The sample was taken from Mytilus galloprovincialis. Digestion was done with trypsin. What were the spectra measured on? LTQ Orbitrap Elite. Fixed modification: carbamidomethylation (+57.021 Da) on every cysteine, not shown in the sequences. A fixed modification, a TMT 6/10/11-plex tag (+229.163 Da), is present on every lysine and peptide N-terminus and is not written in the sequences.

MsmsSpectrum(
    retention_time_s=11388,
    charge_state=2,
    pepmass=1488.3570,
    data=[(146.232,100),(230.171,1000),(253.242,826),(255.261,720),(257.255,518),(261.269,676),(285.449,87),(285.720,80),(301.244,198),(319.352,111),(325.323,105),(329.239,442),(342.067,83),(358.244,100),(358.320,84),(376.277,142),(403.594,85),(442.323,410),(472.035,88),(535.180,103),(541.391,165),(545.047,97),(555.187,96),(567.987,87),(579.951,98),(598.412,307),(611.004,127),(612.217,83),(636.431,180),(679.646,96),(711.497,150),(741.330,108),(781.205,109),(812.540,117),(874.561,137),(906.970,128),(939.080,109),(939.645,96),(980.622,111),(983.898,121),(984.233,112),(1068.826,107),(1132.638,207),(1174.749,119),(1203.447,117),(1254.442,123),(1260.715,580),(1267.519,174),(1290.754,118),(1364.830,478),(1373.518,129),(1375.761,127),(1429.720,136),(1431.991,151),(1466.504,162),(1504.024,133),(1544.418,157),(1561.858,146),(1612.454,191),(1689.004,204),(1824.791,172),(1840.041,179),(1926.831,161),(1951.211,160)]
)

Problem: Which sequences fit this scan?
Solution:
1) VLVGLYEEPEKPNNALDFLK: 0.99

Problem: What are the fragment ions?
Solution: 230.171 cleaved tag, 301.244 a1, 329.239 b1, 376.277 y1, 442.323 b2, 541.391 b3, 598.412 b4, 636.431 y3, 711.497 b5, 874.561 b6, 1132.638 b8, 1260.715 y9

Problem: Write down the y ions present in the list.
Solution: y1, y3 and y9.

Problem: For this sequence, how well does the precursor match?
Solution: Error in ppm: +0.2 (calculated m/z 1488.3567).

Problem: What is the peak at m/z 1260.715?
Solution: m/z 1260.715 is assigned as y9, that is, the last 9 residues (PNNALDFLK), charge 1+.